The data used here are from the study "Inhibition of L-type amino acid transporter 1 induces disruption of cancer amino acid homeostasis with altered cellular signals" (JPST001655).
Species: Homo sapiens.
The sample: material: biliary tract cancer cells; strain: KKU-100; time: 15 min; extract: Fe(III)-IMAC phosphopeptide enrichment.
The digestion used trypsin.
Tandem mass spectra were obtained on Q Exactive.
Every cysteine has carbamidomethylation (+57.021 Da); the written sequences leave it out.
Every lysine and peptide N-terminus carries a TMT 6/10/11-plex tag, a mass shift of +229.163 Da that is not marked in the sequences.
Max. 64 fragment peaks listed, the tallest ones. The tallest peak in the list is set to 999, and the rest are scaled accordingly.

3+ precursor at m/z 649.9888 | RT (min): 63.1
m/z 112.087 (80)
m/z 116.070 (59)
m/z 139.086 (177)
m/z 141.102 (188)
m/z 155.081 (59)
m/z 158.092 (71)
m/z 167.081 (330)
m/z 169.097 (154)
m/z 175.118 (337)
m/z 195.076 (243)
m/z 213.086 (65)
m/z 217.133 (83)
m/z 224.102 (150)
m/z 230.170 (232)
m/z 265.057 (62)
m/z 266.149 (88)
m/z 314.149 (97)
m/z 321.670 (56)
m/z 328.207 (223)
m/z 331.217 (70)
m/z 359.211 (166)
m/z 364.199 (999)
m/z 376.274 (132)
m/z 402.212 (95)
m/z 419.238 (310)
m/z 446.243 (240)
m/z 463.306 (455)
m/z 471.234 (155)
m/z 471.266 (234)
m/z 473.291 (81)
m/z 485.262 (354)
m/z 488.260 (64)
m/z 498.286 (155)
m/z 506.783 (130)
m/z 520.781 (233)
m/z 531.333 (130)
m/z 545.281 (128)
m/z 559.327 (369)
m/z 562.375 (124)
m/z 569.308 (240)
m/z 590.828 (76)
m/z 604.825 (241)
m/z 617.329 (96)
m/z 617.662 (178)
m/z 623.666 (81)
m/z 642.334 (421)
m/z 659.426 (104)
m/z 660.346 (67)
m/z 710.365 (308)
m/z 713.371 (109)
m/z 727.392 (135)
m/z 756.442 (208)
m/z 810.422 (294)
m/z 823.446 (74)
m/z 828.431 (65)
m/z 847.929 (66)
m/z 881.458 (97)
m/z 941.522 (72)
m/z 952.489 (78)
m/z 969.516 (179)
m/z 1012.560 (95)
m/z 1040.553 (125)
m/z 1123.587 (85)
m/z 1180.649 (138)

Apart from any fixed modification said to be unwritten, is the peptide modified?
Yes. The peptide carries the following: phosphorylation on S12.

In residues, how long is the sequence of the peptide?
The peptide has 15 residues.

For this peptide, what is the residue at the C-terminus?
Residue: arginine (R).

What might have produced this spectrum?
ERPDLEAPAPGS[+79.9663]PFR, high, 99%

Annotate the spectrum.
- 112.087: imm R-NH3
- 141.102: int AP-CO
- 155.081: int PG
- 158.092: y1-NH3
- 169.097: int AP
- 175.118: y1
- 213.086: int PD
- 230.170: tag ion
- 265.057: int S[+79.9663]P
- 266.149: int PAP
- 321.670: y6-H3PO4^2+
- 331.217: a1
- 359.211: b1
- 364.199: b4^2+
- 402.212: y3-NH3
- 419.238: y3
- 485.262: b6^2+
- 488.260: y4-H3PO4
- 498.286: b2-NH3
- 520.781: b7^2+
- 545.281: y5-H3PO4
- 569.308: b8^2+
- 604.825: b9^2+
- 617.329: precursor-H3PO4^3+
- 617.662: precursor-H3PO4^3+ iso1
- 642.334: y6-H3PO4
- 710.365: b4-NH3
- 713.371: y7-H3PO4
- 727.392: b4
- 810.422: y8-H3PO4
- 823.446: b5-NH3
- 881.458: y9-H3PO4
- 941.522: a6
- 952.489: b6-NH3
- 969.516: b6
- 1012.560: a7
- 1040.553: b7
- 1123.587: y11-H3PO4

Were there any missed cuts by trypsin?
No, none.

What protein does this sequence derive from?
Kinesin-like protein KIF13B (KIF13B, Q9NQT8), residues 1633 to 1647.

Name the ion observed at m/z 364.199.
m/z 364.199 is identified as b4^2+, representing the first 4 residues (ERPD), charge 2+.

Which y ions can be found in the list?
y1 and y3.